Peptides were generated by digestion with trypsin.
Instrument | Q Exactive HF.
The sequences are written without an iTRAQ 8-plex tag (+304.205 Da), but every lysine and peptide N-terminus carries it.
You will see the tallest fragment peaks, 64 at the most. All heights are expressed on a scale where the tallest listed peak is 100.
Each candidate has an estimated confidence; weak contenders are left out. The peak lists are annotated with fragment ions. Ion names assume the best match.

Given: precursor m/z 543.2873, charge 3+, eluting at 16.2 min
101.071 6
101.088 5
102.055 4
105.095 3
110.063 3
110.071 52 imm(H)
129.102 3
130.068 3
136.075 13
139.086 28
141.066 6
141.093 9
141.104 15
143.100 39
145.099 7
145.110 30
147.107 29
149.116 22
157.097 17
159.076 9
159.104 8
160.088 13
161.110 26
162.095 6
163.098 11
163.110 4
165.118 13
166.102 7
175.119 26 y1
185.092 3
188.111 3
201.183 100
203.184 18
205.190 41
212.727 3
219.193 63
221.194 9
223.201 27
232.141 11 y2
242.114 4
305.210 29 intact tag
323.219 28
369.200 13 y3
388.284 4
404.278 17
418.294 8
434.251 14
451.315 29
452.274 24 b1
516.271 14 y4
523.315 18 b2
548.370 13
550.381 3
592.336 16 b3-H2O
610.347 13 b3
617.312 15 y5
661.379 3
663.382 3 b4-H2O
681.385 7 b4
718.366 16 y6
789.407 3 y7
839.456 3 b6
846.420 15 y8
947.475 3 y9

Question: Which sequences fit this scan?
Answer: FASATGATTFHGR (very high, 99%)